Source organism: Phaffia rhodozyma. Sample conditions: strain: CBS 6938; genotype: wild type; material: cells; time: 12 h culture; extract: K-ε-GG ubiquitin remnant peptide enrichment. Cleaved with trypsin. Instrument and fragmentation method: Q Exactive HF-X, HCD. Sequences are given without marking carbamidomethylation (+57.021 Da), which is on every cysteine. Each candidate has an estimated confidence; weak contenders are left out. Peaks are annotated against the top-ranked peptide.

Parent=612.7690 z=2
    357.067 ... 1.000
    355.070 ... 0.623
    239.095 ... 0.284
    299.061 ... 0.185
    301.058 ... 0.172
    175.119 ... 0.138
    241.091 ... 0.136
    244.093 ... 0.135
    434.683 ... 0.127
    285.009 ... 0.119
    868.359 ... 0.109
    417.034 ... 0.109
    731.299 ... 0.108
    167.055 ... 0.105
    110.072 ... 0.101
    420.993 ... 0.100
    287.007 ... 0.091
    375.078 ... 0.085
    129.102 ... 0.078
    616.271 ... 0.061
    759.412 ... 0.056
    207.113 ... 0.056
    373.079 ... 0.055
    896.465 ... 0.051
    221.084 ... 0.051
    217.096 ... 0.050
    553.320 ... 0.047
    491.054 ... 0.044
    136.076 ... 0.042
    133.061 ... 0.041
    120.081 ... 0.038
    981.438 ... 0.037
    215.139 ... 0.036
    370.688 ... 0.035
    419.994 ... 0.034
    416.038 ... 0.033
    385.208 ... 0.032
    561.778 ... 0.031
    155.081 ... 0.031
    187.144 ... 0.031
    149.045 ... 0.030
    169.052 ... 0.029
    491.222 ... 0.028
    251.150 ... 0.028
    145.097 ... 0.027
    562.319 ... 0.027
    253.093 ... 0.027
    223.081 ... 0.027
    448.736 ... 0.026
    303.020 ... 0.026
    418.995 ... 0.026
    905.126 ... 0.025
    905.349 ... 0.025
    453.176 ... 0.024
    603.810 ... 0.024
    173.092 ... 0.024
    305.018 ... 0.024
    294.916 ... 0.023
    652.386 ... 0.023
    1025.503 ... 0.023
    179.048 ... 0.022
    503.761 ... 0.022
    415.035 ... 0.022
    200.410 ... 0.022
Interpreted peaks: 175.119 y1; 616.271 y4; 731.299 y5; 868.359 y6; 434.683 y6^2; 981.438 y7; 491.222 y7^2; 244.093 b2; 110.072 imm. H; 136.076 imm. Y
Candidate: DQLHDYYDR (confidence 0.99)
Modified residues: none
Formula: C53H73N15O19
Error: +2.2 ppm
Intensity explained: 17%
Cleavages seen: 5 of 8
Protein match: Acetyl-CoA hydrolase (A0A0F7SFX9)
Residues: 476-484
Organism: Phaffia rhodozyma
Measured neutral mass: 1223.523 Da